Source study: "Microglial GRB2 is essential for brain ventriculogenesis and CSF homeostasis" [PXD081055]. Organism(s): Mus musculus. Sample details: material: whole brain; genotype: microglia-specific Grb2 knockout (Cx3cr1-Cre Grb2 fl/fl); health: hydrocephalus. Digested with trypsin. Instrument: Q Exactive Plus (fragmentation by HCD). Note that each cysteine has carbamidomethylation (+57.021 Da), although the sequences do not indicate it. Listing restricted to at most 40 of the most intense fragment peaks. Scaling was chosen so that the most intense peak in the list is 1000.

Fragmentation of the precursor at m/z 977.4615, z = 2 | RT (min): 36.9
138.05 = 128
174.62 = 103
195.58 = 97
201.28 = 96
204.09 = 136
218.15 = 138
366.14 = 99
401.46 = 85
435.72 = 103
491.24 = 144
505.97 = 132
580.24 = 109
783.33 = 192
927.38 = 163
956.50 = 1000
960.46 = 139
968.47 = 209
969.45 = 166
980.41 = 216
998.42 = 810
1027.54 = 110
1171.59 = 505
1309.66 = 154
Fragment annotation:
218.15  y2
491.24  y5
956.50  y10
1027.54  y11
1171.59  y13
783.33  b7
927.38  b9
998.42  b10
980.41  b10-H2O
Best match: ISEDSNHGSAPPSLASDAAK (very likely, 90%)
Elemental formula: C80H128N24O33
Matched intensity: 65%
Bond coverage: 5 of 19